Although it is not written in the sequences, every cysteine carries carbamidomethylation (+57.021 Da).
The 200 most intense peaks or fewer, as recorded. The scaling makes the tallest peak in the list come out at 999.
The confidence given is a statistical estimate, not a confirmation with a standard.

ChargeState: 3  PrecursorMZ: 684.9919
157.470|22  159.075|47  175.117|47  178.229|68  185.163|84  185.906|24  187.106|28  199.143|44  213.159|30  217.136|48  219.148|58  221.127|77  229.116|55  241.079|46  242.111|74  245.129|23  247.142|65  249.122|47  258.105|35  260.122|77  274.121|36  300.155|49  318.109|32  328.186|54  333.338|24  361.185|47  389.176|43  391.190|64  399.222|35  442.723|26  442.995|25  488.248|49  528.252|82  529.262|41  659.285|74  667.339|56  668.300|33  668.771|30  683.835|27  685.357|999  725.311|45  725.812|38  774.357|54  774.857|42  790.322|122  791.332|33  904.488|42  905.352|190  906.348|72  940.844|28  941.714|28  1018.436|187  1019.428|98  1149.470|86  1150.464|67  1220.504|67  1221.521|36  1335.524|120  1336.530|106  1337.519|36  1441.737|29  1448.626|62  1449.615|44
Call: TGTFVVIDAMLDMMHSER - 99%
Monoisotopic mass: 2051.9479 Da
Explained intensity: 56%
Backbone bonds with an ion: 14 of 17
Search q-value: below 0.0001
Residues the ladder does not order: T1-G2, F4-V5, S16-E17
Ions assigned: 159.075 b2; 175.117 y1; 185.163 int VI-CO; 199.143 int VV; 213.159 int VI; 217.136 int ML-CO; 219.148 int FV-CO; 221.127 int TF-CO; 229.116 int ID; 242.111 b3-H2O; 245.129 int ML; 247.142 int FV; 249.122 int TF; 260.122 b3; 300.155 int IDA; 318.109 int DAM; 328.186 int VID; 389.176 b4-H2O; 391.190 y3; 399.222 int VIDA; 488.248 b5-H2O; 528.252 y4; 659.285 y5; 774.357 y13 2+; 774.857 y13 2+ isotope; 790.322 y6; 791.332 y6 isotope; 904.488 b9; 905.352 y7; 906.348 y7 isotope; 1018.436 y8; 1149.470 y9; 1150.464 y9 isotope; 1220.504 y10; 1335.524 y11; 1336.530 y11 isotope; 1448.626 y12

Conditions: The sample material stems from Mus musculus. Conditions of this sample: strain: C57; material: sensorimotor cortex homogenate; treatment: alpha-synuclein preformed fibrils; time: 3 months post-injection; extract: phosphopeptide enrichment (PolyMAC). The peptides come from proteins digested with trypsin. The instrument was Orbitrap Fusion Lumos, and the fragmentation method was HCD.